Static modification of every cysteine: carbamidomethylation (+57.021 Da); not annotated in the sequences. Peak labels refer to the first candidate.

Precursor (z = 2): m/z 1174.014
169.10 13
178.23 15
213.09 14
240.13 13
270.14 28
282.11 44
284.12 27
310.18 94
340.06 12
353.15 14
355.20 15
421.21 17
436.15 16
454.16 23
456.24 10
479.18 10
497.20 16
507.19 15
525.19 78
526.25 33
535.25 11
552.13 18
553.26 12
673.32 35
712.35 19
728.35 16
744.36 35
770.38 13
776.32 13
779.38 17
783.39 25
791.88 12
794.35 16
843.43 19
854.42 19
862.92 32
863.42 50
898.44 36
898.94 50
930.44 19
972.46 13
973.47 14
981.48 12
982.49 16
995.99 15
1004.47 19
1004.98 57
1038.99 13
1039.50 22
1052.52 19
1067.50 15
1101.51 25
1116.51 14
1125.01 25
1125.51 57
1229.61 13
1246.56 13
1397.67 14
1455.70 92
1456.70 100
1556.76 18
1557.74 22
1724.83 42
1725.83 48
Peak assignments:
y2	310.18
y4	526.25
y5	673.32
y6	744.36
y7	843.43
y8	972.46
y9	1101.51
y10	1229.61
y12	1455.70
y12²⁺	728.35
y13	1556.76
y15	1724.83
y15²⁺	862.92
y16²⁺	898.44
y18²⁺	1004.47
y20²⁺	1116.51
b3	340.06
b5	552.13
y3-H2O	421.21
y13-NH3²⁺	770.38
y15-NH3²⁺	854.42
y18-NH3²⁺	995.99
y19-H3PO4²⁺	1038.99
y20-H3PO4²⁺	1067.50
b5-H3PO4	454.16
b6-H3PO4	525.19
precursor-H3PO4²⁺	1125.01
int AP	169.10
int PD	213.09
int APA	240.13
int PAT	270.14
int PDA	284.12
int PEK	355.20
int PDAPAT	553.26
int PEKEEV	712.35
y15²⁺ isotope	863.42
y16²⁺ isotope	898.94
y8 isotope	973.47
y19-H3PO4²⁺ isotope	1039.50
precursor-H3PO4²⁺ isotope	1125.51
y12 isotope	1456.70
y15 isotope	1725.83
Candidate: DGS[+79.9663]PDAPATPEKEEVAFSEYK, 0.90
Modified residues: phosphorylation on S3 | Molecular formula: C99H148N23O41P | Intensity explained: 76% | Backbone bonds with an ion: 14 of 20 | Source protein: Microtubule-associated protein 2 (Map2, P20357) | Location: 1350-1370 | Precursor neutral mass: 2346.013 Da | Residues whose order the peaks leave open: G2-S3, P4-D5, P7-A8, P10-E11, S18-E19, Y20-K21

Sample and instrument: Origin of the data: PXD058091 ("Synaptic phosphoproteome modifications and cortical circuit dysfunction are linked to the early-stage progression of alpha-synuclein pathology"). Species: Mus musculus. Sample conditions: strain: C57; material: sensorimotor cortex homogenate; treatment: alpha-synuclein preformed fibrils; time: 3 months post-injection; extract: phosphopeptide enrichment (PolyMAC). The proteins were cleaved with trypsin. The mass spectrometer used was Orbitrap Fusion Lumos, with HCD as the fragmentation method.